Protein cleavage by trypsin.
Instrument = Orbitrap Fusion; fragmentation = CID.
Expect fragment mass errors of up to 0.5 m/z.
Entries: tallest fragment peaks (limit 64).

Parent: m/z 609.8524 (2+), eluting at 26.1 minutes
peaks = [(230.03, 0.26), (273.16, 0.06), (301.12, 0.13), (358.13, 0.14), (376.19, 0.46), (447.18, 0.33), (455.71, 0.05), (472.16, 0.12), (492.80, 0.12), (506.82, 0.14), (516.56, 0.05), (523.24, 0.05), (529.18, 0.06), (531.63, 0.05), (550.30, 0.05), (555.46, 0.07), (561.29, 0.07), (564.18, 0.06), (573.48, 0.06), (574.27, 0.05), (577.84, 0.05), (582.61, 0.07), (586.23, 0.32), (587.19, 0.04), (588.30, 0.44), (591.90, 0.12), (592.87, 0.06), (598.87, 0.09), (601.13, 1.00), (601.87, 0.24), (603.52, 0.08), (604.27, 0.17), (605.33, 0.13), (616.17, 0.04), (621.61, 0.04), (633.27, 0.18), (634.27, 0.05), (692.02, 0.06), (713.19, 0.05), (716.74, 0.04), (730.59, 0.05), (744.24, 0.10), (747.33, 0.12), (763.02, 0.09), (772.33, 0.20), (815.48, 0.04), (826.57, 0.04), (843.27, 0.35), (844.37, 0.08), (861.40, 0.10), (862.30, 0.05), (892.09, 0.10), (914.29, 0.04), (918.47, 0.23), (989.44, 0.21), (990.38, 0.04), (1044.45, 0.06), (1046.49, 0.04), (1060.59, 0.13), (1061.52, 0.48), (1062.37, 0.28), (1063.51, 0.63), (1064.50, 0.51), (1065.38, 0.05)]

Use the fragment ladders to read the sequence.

The neutral mass of the precursor (m/z 609.8524, 2+) is 1217.690 Da.

y series (read from the C-terminus; start 19.018, water plus a proton):
y1 376.19: +357.17 = K(+229.16)
y2 447.18: +70.99 = A
y3 633.27: +186.09 = W
y4 747.33: +114.06 = N
y5 861.40: +114.07 = N
y6 918.47: +57.07 = G
From the last y ion to the whole peptide (MH+): 300.23 = A with the terminal +229.16

b ions, from the N-terminus, starting at a proton (1.007):
b1 301.12: +300.11 = A with the terminal +229.16
b2 358.13: +57.01 = G
b3 472.16: +114.03 = N
b4 586.23: +114.07 = N
b5 772.33: +186.10 = W
b6 843.27: +70.94 = A
From the last b ion to the whole peptide (MH+, less water): 357.42 = K(+229.16)

(tmt)-AGNNWAK(tmt) matches; calculated mass 1217.692 Da.

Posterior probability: 0.99
Ions assigned: a1 273.16 | b1 301.12 | b2 358.13 | y1 376.19 | y2 447.18 | b3 472.16 | b4 586.23 | b4 isotope 587.19 | prec-H2O²⁺ 601.13 | y3 633.27 | y3 isotope 634.27 | y4 747.33 | b5 772.33 | b6 843.27 | y5 861.40 | y5 isotope 862.30 | y6 918.47